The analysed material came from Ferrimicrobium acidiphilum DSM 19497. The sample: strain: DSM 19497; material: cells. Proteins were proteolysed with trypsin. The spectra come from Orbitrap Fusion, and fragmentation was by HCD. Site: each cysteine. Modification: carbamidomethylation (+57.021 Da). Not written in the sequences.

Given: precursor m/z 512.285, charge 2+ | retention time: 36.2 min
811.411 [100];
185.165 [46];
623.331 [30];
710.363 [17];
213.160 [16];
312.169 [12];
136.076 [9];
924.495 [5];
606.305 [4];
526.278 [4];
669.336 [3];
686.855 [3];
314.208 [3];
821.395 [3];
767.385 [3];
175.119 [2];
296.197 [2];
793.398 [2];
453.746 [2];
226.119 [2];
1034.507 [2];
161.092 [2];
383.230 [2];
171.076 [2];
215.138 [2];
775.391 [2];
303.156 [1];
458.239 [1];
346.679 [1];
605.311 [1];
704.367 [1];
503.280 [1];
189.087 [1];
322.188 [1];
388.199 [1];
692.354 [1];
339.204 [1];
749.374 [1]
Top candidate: VITSPGFFR
Estimated confidence: 99%
Modified residues: none
Elemental formula: C49H74N12O12
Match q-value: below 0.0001
From protein: DNA topoisomerase 1 (topA, A0A0D8FUM1)
Protein positions: 453-461
Measured neutral mass: 1022.555 Da
Order not fixed by the main ion series: G6-F7
Fragment ions: 161.092 int. TS-CO, 171.076 int. TS-H2O, 175.119 y(1), 185.165 a(2), 189.087 int. TS, 213.160 b(2), 215.138 int. IT, 296.197 b(3)-H2O, 312.169 y(5)++, 314.208 b(3), 322.188 y(2), 346.679 y(6)-H2O++, 383.230 b(4)-H2O, 453.746 y(8)-H2O++, 503.280 precursor-H2O++, 526.278 y(4), 606.305 y(5)-NH3, 623.331 y(5), 692.354 y(6)-H2O, 710.363 y(6), 793.398 y(7)-H2O, 811.411 y(7), 924.495 y(8)